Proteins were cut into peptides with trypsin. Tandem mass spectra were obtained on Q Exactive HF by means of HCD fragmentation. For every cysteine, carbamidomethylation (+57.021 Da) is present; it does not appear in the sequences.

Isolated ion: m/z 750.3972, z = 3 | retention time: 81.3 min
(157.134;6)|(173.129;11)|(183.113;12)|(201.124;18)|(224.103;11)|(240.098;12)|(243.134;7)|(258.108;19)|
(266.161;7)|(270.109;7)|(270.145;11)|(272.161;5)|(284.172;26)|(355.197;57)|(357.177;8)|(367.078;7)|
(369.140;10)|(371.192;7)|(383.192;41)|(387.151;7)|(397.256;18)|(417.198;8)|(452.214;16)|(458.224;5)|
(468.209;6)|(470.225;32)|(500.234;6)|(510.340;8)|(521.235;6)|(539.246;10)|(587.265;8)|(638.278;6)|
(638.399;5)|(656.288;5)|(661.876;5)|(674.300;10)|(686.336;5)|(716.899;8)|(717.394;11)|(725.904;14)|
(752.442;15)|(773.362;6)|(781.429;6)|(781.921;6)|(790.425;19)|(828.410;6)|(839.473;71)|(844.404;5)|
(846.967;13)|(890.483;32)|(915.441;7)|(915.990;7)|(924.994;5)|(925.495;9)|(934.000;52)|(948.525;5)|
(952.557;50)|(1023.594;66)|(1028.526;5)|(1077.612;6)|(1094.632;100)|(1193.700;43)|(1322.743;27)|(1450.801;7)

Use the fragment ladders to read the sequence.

Precursor at m/z 750.3972 and 3+, hence neutral mass 2248.170 Da.

The y ladder begins at 19.018 (water plus a proton) and is read from the C-terminus:
y2 284.172: +265.154 = possibly H + K
y3 397.256: +113.084 = L/I
y4 510.340: +113.084 = L/I
y5 638.399: +128.059 = Q
y6 752.442: +114.043 = N
y7 839.473: +87.031 = S
y8 952.557: +113.084 = L/I
y9 1023.594: +71.037 = A
y10 1094.632: +71.038 = A
y11 1193.700: +99.068 = V
y12 1322.743: +129.043 = E
y13 1450.801: +128.058 = Q
End of the y ladder to MH+: 798.38 = unidentified residues

Reading from the N-terminal end, the b series starts at a proton (1.007):
b ion 270.109: +269.102 = unidentified residues
b ion 383.192: +113.083 = L/I
b ion 470.225: +87.033 = S

Across the two ladders, b 470.225 to the complement of y 1450.801: 329.16 = unidentified residues

Reading, N- to C-terminus: <gap 269.102>LS<gap 329.16>QEVAALSNQLL<gap 265.154> (unresolved stretches are given as masses). Each L may be isoleucine.

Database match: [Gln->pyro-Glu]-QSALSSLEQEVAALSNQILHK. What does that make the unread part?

[Gln->pyro-Glu]-QSA weighs 269.101, for the gap of 269.102.
SLE weighs 329.159, for the gap of 329.16.
HK weighs 265.154, for the gap of 265.154.
Calculated mass 2248.170 Da; observed 2248.170 Da.

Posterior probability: 99%
Fragment annotation:
  173.129 internal-LS-CO
  183.113 internal-LS-H2O
  201.124 internal-LS
  240.098 internal-EQ-H2O
  243.134 internal-LE
  258.108 internal-EQ
  266.161 y2-H2O
  270.109 b3
  272.161 internal-SAL
  284.172 y2
  355.197 a4
  357.177 internal-QEV
  369.140 internal-EQE-H2O
  371.192 internal-LEQ
  383.192 b4
  387.151 internal-EQE
  397.256 y3
  417.198 internal-SSLE
  452.214 b5-H2O
  458.224 internal-SLEQ
  470.225 b5
  500.234 internal-LEQE
  510.340 y4
  539.246 b6-H2O
  638.399 y5
  661.876 y12(2+)
  716.899 y13-H2O(2+)
  717.394 y13-NH3(2+)
  725.904 y13(2+)
  752.442 y6
  790.425 y14(2+)
  839.473 y7
  846.967 y15(2+)
  890.483 y16(2+)
  924.994 y17-H2O(2+)
  925.495 y17-NH3(2+)
  934.000 y17(2+)
  952.557 y8
  1023.594 y9
  1077.612 y10-NH3
  1094.632 y10
  1193.700 y11
  1322.743 y12
  1450.801 y13